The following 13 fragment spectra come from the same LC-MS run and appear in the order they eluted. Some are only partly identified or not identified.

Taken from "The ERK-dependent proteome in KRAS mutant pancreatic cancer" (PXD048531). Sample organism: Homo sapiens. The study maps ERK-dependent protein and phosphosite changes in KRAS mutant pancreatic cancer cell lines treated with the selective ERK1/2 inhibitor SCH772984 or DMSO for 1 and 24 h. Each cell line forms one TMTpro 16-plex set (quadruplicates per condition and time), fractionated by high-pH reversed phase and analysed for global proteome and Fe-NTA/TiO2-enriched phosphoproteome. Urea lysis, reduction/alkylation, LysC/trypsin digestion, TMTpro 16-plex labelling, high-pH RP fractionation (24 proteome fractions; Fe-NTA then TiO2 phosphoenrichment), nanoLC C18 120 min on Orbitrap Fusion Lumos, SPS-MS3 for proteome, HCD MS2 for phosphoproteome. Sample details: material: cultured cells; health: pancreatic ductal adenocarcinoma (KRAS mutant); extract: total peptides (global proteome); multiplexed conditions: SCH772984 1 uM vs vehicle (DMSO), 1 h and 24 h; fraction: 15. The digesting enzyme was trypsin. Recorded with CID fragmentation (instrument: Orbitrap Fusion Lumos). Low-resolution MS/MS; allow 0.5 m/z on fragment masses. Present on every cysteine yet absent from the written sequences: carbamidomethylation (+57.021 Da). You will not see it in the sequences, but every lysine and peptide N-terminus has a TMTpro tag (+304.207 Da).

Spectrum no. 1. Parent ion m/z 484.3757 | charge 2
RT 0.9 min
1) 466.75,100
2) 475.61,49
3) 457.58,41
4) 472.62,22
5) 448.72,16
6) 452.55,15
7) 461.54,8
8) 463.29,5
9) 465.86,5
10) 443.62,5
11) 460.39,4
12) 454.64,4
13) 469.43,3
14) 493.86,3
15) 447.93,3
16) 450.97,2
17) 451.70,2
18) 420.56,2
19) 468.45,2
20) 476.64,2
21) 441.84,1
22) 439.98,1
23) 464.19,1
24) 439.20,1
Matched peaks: no ion series assigned
First choice: unknown

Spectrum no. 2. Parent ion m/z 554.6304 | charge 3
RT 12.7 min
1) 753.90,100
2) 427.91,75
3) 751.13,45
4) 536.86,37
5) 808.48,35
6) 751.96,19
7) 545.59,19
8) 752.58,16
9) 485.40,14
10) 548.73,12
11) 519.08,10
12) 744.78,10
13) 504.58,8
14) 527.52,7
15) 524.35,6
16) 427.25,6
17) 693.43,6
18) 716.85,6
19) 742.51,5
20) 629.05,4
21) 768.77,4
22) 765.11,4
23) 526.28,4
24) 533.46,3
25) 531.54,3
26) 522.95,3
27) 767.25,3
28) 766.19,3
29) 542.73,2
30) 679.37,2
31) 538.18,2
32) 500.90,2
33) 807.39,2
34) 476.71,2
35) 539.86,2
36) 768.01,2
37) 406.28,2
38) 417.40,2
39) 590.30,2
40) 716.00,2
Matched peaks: no ion series assigned
First choice: no reliable match

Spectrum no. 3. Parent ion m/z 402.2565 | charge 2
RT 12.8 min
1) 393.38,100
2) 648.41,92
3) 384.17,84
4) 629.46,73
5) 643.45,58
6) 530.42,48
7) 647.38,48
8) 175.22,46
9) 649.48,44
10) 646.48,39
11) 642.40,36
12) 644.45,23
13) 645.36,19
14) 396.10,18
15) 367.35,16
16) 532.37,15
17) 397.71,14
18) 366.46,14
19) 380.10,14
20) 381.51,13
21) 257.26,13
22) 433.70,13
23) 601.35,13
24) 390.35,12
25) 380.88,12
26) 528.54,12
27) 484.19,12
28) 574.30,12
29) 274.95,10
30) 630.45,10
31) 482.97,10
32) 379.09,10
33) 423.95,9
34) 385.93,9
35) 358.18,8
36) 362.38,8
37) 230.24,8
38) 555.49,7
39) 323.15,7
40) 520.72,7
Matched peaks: no ion series assigned
First choice: unassigned

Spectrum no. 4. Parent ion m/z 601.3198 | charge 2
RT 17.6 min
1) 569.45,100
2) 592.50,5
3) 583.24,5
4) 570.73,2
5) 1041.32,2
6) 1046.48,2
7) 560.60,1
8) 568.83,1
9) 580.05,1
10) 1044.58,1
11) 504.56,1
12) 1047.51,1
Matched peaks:
| m/z | ion |
|---|---|
| 592.50 | p-H2O^2 |
First choice: QVM[+15.9949]NAYR
Confidence: 50%
Not ruled out: something unlisted - 50%

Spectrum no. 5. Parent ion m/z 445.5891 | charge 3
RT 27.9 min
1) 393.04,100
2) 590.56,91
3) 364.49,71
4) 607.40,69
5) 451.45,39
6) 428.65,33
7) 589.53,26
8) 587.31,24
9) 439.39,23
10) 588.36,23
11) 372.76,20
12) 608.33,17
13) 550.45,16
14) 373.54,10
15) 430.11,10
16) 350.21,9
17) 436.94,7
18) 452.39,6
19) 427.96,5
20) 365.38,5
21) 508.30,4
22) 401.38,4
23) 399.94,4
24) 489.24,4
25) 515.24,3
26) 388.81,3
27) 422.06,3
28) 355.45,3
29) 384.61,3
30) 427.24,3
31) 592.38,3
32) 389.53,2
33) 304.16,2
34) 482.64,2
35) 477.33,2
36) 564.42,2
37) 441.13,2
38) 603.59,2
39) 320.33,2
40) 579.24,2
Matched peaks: no ion series assigned
First choice: not identified

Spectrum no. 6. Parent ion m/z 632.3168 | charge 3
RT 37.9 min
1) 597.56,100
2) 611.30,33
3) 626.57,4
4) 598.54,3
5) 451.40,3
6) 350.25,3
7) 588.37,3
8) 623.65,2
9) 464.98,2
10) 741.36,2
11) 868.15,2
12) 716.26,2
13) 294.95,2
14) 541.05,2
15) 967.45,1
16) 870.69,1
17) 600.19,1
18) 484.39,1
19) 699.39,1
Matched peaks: no ion series assigned
First choice: unassigned

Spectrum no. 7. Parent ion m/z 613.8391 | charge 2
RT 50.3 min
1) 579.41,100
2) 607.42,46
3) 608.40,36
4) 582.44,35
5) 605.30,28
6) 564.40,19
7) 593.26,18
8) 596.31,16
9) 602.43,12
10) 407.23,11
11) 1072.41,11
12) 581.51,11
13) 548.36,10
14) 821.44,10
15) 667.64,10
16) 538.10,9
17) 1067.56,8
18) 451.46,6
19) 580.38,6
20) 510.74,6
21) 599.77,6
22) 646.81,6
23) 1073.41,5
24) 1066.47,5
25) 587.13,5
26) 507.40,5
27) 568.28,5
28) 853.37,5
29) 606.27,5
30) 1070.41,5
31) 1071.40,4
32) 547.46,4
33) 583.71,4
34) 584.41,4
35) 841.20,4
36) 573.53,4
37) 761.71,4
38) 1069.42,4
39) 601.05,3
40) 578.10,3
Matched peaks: no ion series assigned
First choice: unknown

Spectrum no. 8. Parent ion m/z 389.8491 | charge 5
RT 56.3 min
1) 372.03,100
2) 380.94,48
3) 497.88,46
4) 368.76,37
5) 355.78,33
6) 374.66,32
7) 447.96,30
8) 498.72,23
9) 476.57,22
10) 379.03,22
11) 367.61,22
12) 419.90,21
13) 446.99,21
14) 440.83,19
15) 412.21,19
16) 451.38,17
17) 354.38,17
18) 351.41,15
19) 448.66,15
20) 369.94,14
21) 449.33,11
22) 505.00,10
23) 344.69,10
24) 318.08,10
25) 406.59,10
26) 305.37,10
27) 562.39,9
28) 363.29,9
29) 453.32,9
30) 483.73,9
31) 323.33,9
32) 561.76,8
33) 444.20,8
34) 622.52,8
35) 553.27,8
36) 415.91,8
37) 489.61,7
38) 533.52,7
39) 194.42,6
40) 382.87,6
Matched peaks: no ion series assigned
First choice: not identified

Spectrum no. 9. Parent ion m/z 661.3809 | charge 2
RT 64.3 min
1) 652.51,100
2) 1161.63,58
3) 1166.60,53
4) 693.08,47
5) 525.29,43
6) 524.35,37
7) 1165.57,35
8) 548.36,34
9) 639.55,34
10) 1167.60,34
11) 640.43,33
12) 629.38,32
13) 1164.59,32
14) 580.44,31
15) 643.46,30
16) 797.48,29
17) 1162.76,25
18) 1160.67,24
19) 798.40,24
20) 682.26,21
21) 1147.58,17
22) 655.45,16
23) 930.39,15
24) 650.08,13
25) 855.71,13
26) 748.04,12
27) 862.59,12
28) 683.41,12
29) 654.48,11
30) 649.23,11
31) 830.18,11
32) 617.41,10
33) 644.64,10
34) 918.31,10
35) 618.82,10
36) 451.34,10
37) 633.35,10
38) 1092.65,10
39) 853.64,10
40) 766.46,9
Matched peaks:
| m/z | ion |
|---|---|
| 930.39 | y8 |
| 548.36 | b3 +SGV |
| 862.59 | b6 +ISN |
| 1147.58 | b8 +WV |
| 643.46 | b4-H2O or y5-H2O |
| 652.51 | p-H2O^2 |
First choice: SGVISNWVR
Confidence: 65%
Not ruled out: something unlisted - 35%

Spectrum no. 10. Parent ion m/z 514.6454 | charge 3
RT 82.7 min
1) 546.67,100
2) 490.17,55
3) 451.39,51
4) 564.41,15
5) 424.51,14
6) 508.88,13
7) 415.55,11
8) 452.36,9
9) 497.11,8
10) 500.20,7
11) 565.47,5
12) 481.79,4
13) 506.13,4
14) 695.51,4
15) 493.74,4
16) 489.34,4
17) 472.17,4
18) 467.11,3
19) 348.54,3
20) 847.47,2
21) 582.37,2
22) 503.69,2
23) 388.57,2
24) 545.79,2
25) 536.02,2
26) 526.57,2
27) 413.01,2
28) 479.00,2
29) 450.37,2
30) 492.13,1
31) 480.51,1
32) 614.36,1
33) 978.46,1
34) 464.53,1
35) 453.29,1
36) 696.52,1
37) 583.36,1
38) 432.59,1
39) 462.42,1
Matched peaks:
| m/z | ion |
|---|---|
| 451.39 | y1 +K |
| 564.41 | y2 +L |
| 695.51 | y3 +M |
| 847.47 | b6 |
| 424.51 | b6^2 |
| 490.17 | b7^2 +M |
| 546.67 | b8^2 +L |
| 415.55 | b6-H2O^2 |
| 508.88 | p-H2O^3 |
| 452.36 | y1 isotope |
| 565.47 | y2 isotope |
| 696.52 | y3 isotope |
First choice: AAEISAMLK
Confidence: 65%
Not ruled out: something unlisted - 35%

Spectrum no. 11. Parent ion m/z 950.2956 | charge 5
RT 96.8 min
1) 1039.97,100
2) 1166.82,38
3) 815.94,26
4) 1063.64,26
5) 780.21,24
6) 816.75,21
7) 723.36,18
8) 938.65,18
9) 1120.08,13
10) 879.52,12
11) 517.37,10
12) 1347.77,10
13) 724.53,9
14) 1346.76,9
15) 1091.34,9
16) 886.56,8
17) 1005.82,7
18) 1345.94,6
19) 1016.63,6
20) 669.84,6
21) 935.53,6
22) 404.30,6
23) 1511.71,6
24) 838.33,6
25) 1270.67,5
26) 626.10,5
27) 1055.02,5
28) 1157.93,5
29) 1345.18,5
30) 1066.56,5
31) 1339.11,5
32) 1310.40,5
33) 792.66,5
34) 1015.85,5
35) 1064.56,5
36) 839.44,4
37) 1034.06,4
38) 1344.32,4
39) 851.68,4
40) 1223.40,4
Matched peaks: no ion series assigned
First choice: not identified

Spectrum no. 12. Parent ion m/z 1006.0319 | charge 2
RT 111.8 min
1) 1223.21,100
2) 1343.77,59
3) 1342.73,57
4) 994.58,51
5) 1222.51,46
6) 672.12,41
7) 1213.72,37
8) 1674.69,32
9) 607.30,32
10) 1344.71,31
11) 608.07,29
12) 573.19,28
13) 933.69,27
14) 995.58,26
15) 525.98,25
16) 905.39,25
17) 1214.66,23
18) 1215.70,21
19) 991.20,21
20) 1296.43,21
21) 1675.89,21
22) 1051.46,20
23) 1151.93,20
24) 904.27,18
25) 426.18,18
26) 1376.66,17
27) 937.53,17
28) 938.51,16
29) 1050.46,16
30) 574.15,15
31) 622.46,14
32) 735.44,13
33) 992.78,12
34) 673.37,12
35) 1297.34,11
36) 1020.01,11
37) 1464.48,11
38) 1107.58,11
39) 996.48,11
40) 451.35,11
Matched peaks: no ion series assigned
First choice: unidentified

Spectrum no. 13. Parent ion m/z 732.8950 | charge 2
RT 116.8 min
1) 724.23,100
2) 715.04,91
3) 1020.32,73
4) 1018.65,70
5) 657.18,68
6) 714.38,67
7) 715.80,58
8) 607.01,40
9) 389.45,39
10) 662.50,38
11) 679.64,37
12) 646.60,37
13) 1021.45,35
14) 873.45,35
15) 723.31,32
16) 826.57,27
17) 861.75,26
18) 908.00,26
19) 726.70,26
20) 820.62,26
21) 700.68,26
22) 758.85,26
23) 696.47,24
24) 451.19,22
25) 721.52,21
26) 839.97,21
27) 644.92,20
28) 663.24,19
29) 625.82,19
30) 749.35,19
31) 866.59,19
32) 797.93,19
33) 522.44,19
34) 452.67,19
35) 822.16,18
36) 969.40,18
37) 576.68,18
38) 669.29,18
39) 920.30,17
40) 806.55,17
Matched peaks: no ion series assigned
First choice: not identified